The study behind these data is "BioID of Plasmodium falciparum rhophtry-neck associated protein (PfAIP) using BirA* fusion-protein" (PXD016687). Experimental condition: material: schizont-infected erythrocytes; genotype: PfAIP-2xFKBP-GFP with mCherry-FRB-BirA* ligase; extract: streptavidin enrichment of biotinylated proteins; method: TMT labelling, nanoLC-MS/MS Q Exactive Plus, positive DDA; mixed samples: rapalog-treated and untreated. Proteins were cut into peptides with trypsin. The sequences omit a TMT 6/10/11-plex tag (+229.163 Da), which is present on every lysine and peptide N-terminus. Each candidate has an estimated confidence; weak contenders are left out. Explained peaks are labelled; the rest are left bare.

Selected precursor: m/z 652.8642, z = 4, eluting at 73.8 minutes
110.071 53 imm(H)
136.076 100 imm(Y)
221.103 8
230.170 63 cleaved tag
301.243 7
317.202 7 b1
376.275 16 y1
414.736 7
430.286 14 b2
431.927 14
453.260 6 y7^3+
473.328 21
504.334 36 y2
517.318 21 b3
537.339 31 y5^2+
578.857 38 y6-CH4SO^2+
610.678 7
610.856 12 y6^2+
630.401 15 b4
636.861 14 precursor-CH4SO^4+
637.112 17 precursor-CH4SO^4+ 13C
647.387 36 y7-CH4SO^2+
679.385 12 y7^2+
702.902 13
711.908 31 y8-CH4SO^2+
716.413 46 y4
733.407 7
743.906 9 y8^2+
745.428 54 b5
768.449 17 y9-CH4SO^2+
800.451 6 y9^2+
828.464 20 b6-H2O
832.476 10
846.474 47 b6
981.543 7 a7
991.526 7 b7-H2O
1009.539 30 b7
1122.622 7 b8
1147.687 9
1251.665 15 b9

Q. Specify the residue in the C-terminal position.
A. It is lysine (K).

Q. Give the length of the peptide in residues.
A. 16 residues.

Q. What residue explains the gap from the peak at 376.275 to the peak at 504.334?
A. The difference is 128.059, which corresponds to glutamine (Q), residue mass 128.059.

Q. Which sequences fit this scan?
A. SISLDTYIEHM(ox)KPDQK (0.99)

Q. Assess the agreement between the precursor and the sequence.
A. Theory gives m/z 652.8619; the error is then +3.5 ppm.

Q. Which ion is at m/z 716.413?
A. Ion: y4. m/z: 716.413. Corresponds to the last 4 residues (PDQK), charge 1+.

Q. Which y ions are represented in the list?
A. y1, y2, y4, y5, y6, y7, y8 and y9.